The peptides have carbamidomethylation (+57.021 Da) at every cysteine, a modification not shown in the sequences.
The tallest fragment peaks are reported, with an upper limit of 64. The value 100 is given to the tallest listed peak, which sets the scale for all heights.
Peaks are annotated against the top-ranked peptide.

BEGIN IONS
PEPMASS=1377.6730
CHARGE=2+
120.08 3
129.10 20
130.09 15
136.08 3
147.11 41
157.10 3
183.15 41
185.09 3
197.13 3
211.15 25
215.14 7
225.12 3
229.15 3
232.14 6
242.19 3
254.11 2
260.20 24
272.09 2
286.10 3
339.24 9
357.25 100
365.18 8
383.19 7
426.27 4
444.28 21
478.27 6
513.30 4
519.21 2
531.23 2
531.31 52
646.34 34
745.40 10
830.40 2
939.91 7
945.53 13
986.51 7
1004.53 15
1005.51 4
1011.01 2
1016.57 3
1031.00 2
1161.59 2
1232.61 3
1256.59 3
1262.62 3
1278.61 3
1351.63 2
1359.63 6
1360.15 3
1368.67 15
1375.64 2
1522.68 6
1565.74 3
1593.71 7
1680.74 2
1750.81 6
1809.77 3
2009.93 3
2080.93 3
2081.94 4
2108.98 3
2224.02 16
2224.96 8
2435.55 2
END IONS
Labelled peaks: 147.11 [y1] | 260.20 [y2] | 357.25 [y3] | 444.28 [y4] | 531.31 [y5] | 646.34 [y6] | 745.40 [y7] | 945.53 [y9] | 1161.59 [y11] | 1750.81 [y16] | 1256.59 [y23++] | 1004.53 [b9] | 1375.64 [b12] | 2009.93 [b18] | 2108.98 [b19] | 2224.02 [b20] | 129.10 [y1-H2O] | 130.09 [y1-NH3] | 242.19 [y2-H2O] | 339.24 [y3-H2O] | 426.27 [y4-H2O] | 513.30 [y5-H2O] | 225.12 [b2-H2O] | 383.19 [b4-H2O] | 830.40 [b8-H2O] | 986.51 [b9-H2O] | 939.91 [b17-H2O++] | 215.14 [a2] | 1368.67 [p-H2O++] | 157.10 [internal-SP-CO] | 183.15 [internal-PL-CO] | 185.09 [internal-SP] | 211.15 [internal-PL] | 519.21 [internal-PCNF] | 120.08 [imm(F)] | 136.08 [imm(Y)]
Peptide call: ELGTYGNLRPCNFASESLVDSSPLK - 99%
PTMs: only the fixed ones
Formula: C119H188N32O41S
Monoisotopic mass: 2753.3330 Da
Share of listed intensity explained: 83%
Backbone bonds with an ion: 12 of 24
From protein: 3-isopropylmalate dehydrogenase (leu-1, P34738)
Position in protein: 100-124
Taxon: Neurospora crassa
Residues whose order the peaks leave open: E1-L2, G3-R9, P10-N12, F13-A14, S15-E16, S17-L18

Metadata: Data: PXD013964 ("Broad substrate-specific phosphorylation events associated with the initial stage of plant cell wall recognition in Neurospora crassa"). Sample from Neurospora crassa. Sample conditions: strain: FGSC 2489; genotype: wild type; medium: Vogel's salts, pre-grown on 2% sucrose; treatment: D-galacturonic acid + L-rhamnose; dose: 1 mM each; time: 2 minute. Digestion enzyme: trypsin. The mass spectrometer was Q Exactive.